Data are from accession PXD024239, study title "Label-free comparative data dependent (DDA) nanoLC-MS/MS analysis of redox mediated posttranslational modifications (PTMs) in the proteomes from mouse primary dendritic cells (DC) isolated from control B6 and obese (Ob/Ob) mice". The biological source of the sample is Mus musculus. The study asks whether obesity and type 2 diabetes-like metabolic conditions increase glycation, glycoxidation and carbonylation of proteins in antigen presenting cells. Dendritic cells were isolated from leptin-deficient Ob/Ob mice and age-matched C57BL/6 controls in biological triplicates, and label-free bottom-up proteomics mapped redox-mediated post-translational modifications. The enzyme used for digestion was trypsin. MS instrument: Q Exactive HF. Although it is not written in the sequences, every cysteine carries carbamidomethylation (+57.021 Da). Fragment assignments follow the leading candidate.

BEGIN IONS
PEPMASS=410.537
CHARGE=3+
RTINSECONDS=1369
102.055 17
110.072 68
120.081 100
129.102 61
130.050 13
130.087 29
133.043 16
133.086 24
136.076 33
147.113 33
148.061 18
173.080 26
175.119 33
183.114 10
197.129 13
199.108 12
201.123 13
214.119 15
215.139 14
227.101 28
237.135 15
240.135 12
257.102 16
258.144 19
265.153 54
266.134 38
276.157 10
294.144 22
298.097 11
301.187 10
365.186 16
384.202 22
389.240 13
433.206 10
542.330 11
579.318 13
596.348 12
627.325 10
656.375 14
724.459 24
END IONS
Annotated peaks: {"147.113": "y1", "276.157": "y2", "389.240": "y3", "384.202": "b3", "129.102": "y1-H2O", "130.087": "y1-NH3", "258.144": "y2-H2O", "102.055": "immonium E", "110.072": "immonium H", "120.081": "immonium F", "133.043": "immonium C(cam)"}
Best match: FVHCAPEIEK 75%; something else 25%